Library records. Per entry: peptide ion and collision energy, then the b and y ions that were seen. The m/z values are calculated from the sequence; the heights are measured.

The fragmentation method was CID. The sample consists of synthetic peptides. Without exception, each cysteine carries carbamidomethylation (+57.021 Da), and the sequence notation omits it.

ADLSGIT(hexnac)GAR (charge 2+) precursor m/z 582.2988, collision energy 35
<peaks>
175.119 = 60 "y1"
187.071 = 190 "b2"
246.156 = 40 "y2"
300.155 = 360 "b3"
303.178 = 800 "y3"
387.187 = 1000 "b4"
432.725 = 190 "y7++"
444.209 = 280 "b5"
489.267 = 760 "y8++"
546.780 = 20 "y9++"
557.293 = 960 "b6"
607.305 = 750 "y4"
720.389 = 280 "y5"
777.410 = 680 "y6"
861.420 = 130 "b7"
864.442 = 710 "y7"
977.526 = 30 "y8"
989.479 = 40 "b9"
</peaks>

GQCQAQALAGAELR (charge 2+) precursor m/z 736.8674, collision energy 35
<peaks>
288.203 = 120 "y2"
346.118 = 60 "b3"
417.246 = 300 "y3"
474.177 = 50 "b4"
488.283 = 160 "y4"
545.214 = 1000 "b5"
564.312 = 30 "y11++"
616.341 = 800 "y6"
644.327 = 570 "y12++"
673.272 = 160 "b6"
708.357 = 300 "y13++"
729.425 = 400 "y7"
744.309 = 30 "b7"
800.462 = 450 "y8"
857.393 = 400 "b8"
928.431 = 820 "b9"
985.452 = 100 "b10"
999.558 = 300 "y10"
1056.489 = 230 "b11"
1127.617 = 140 "y11"
1185.532 = 100 "b12"
1287.647 = 70 "y12"
1298.616 = 80 "b13"
</peaks>

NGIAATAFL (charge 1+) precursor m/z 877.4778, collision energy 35
<peaks>
285.156 = 12 "b3"
350.207 = 12 "y3"
356.193 = 12 "b4"
427.230 = 111 "b5"
451.255 = 37 "y4"
522.292 = 62 "y5"
528.278 = 136 "b6"
593.329 = 136 "y6"
599.315 = 605 "b7"
706.413 = 123 "y7"
746.383 = 1000 "b8"
763.435 = 86 "y8"
</peaks>

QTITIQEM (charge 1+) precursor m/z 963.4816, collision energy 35
<peaks>
279.101 = 25 "y2"
343.198 = 321 "b3"
407.159 = 432 "y3"
444.245 = 370 "b4"
520.244 = 173 "y4"
557.329 = 469 "b5"
621.291 = 580 "y5"
685.388 = 519 "b6"
734.375 = 321 "y6"
814.430 = 1000 "b7"
835.423 = 86 "y7"
</peaks>

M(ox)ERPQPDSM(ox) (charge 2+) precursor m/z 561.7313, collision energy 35
<peaks>
166.053 = 20 "y1"
253.085 = 90 "y2"
433.186 = 250 "b3"
465.165 = 890 "y4"
479.208 = 40 "b8++"
530.239 = 20 "b4"
658.298 = 1000 "b5"
690.276 = 220 "y6"
755.350 = 20 "b6"
846.377 = 40 "y7"
870.377 = 150 "b7"
957.409 = 180 "b8"
</peaks>

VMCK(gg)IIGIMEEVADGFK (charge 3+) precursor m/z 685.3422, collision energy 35
<peaks>
231.116 = 60 "b2"
294.181 = 40 "y2"
317.146 = 20 "b4++"
318.671 = 10 "y6++"
351.203 = 260 "y3"
373.688 = 40 "b5++"
383.193 = 60 "y7++"
391.147 = 80 "b3"
430.230 = 100 "b6++"
447.714 = 70 "y8++"
458.741 = 80 "b7++"
466.230 = 510 "y4"
513.234 = 370 "y9++"
515.283 = 310 "b8++"
537.267 = 520 "y5"
569.776 = 110 "y10++"
580.803 = 210 "b9++"
598.287 = 110 "y11++"
633.285 = 110 "b4"
636.335 = 590 "y6"
645.324 = 220 "b10++"
654.829 = 400 "y12++"
709.846 = 300 "b11++"
711.371 = 50 "y13++"
746.369 = 360 "b5"
759.380 = 200 "b12++"
765.378 = 490 "y7"
794.898 = 430 "b13++"
832.440 = 230 "y14++"
852.412 = 210 "b14++"
859.453 = 290 "b6"
880.923 = 90 "b15++"
894.420 = 700 "y8"
912.455 = 490 "y15++"
916.474 = 280 "b7"
954.457 = 1000 "b16++"
977.975 = 70 "y16++"
1025.461 = 420 "y9"
1029.558 = 370 "b8"
1138.545 = 30 "y10"
1160.599 = 60 "b9"
1195.566 = 110 "y11"
1289.641 = 20 "b10"
</peaks>

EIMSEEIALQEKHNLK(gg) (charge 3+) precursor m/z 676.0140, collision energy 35
<peaks>
243.134 = 59 "b2"
261.156 = 78 "y1"
374.174 = 20 "b3"
377.222 = 20 "y5++"
441.743 = 59 "y6++"
488.283 = 20 "y3"
505.773 = 98 "y7++"
562.315 = 235 "y8++"
590.249 = 98 "b5"
597.833 = 549 "y9++"
625.342 = 20 "y4"
654.375 = 589 "y10++"
701.350 = 118 "b12++"
719.292 = 784 "b6"
753.437 = 20 "y5"
783.418 = 451 "y12++"
826.901 = 1000 "b14++"
883.443 = 59 "b15++"
892.454 = 314 "y14++"
948.996 = 59 "y15++"
</peaks>

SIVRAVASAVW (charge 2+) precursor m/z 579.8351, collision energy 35
<peaks>
205.097 = 210 "y1"
304.166 = 70 "y2"
375.203 = 30 "y3"
428.256 = 140 "b9++"
456.293 = 10 "b4"
462.235 = 70 "y4"
477.790 = 390 "b10++"
479.777 = 10 "y9++"
527.330 = 20 "b5"
533.272 = 50 "y5"
626.398 = 90 "b6"
632.340 = 10 "y6"
697.436 = 120 "b7"
784.468 = 90 "b8"
855.505 = 270 "b9"
954.573 = 1000 "b10"
</peaks>

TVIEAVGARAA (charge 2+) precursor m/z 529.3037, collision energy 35
<peaks>
161.092 = 40 "y2"
201.123 = 100 "b2"
314.207 = 70 "b3"
317.193 = 140 "y3"
388.230 = 130 "y4"
429.246 = 200 "y9++"
443.250 = 60 "b4"
445.252 = 470 "y5"
449.261 = 450 "b9++"
478.780 = 20 "y10++"
484.780 = 1000 "b10++"
514.287 = 140 "b5"
544.320 = 200 "y6"
613.356 = 290 "b6"
615.357 = 150 "y7"
670.377 = 100 "b7"
741.414 = 130 "b8"
744.400 = 150 "y8"
857.484 = 210 "y9"
897.515 = 290 "b9"
968.552 = 20 "b10"
</peaks>

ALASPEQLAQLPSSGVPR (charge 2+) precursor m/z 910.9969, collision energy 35
<peaks>
272.172 = 50 "y2"
428.262 = 30 "y4"
515.294 = 30 "y5"
602.326 = 20 "y6"
626.854 = 20 "y12++"
697.352 = 30 "b7"
699.378 = 1000 "y7"
739.902 = 260 "y14++"
783.418 = 160 "y15++"
810.436 = 110 "b8"
812.462 = 330 "y8"
818.936 = 20 "y16++"
881.473 = 70 "b9"
940.521 = 170 "y9"
1009.531 = 170 "b10"
1011.558 = 260 "y10"
1122.615 = 470 "b11"
1124.642 = 100 "y11"
1219.668 = 10 "b12"
1252.701 = 40 "y12"
1306.700 = 10 "b13"
1393.732 = 20 "b14"
1478.796 = 90 "y14"
1549.822 = 110 "b16"
</peaks>

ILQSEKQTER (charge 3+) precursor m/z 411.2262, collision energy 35
<peaks>
175.119 = 20 "y1"
227.175 = 240 "b2"
331.185 = 20 "y5++"
355.234 = 50 "b3"
395.706 = 150 "y6++"
405.209 = 370 "y3"
439.222 = 240 "y7++"
503.252 = 1000 "y8++"
533.268 = 20 "y4"
559.794 = 530 "y9++"
</peaks>

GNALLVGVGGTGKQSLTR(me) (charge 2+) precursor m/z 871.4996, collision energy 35
<peaks>
356.193 = 30 "b4"
469.277 = 50 "b5"
481.275 = 20 "y9++"
490.298 = 70 "y4"
509.786 = 50 "y10++"
559.320 = 30 "y11++"
568.345 = 70 "b6"
587.831 = 120 "y12++"
618.357 = 60 "y5"
625.367 = 40 "b7"
637.365 = 160 "y13++"
693.907 = 150 "y14++"
724.435 = 60 "b8"
726.912 = 10 "b16++"
746.452 = 60 "y6"
750.449 = 100 "y15++"
777.436 = 40 "b17++"
781.457 = 30 "b9"
785.967 = 150 "y16++"
803.473 = 140 "y7"
842.989 = 110 "y17++"
904.521 = 70 "y8"
939.526 = 20 "b11"
961.543 = 230 "y9"
996.547 = 20 "b12"
1018.564 = 960 "y10"
1117.632 = 200 "y11"
1124.642 = 30 "b13"
1174.654 = 1000 "y12"
1252.701 = 30 "b14"
1273.722 = 350 "y13"
1339.733 = 10 "b15"
1386.806 = 120 "y14"
1452.817 = 20 "b16"
1553.865 = 40 "b17"
</peaks>

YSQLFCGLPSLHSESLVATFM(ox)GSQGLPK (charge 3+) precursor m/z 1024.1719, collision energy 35
<peaks>
357.250 = 20 "y3"
414.271 = 40 "y4"
492.245 = 20 "b4"
541.271 = 10 "y10++"
542.330 = 20 "y5"
576.790 = 10 "y11++"
626.324 = 20 "y12++"
629.362 = 20 "y6"
639.314 = 10 "b5"
686.383 = 120 "y7"
790.903 = 40 "y15++"
799.344 = 20 "b6"
810.380 = 10 "b14++"
833.419 = 100 "y8"
834.419 = 60 "y16++"
853.896 = 20 "b15++"
902.949 = 30 "y17++"
910.438 = 110 "b16++"
959.972 = 190 "b17++"
969.450 = 110 "b8"
980.487 = 150 "y9"
995.491 = 150 "b18++"
1003.007 = 80 "y19++"
1046.014 = 40 "b19++"
1051.533 = 280 "y20++"
1066.503 = 10 "b9"
1081.535 = 160 "y10"
1119.549 = 40 "b20++"
1136.586 = 130 "y22++"
1152.572 = 210 "y11"
1153.535 = 150 "b10"
1193.066 = 50 "b21++"
1216.601 = 150 "y23++"
1221.577 = 20 "b22++"
1251.640 = 40 "y12"
1265.093 = 30 "b23++"
1266.619 = 30 "b11"
1290.135 = 170 "y24++"
1329.122 = 120 "b24++"
1346.677 = 40 "y25++"
1357.633 = 150 "b25++"
1364.724 = 10 "y13"
1403.678 = 10 "b12"
1410.707 = 10 "y26++"
1414.175 = 1000 "b26++"
1918.937 = 20 "b17"
</peaks>

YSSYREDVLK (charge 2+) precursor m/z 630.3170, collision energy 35
<peaks>
251.103 = 20 "b2"
260.197 = 120 "y2"
359.265 = 370 "y3"
451.188 = 10 "b7++"
461.753 = 20 "y7++"
474.292 = 90 "y4"
500.722 = 20 "b8++"
501.198 = 20 "b4"
505.269 = 110 "y8++"
548.785 = 200 "y9++"
557.264 = 20 "b9++"
603.335 = 80 "y5"
657.299 = 30 "b5"
759.436 = 40 "y6"
786.342 = 110 "b6"
901.369 = 1000 "b7"
922.499 = 40 "y7"
1000.437 = 640 "b8"
1009.531 = 110 "y8"
1096.563 = 80 "y9"
1113.521 = 970 "b9"
</peaks>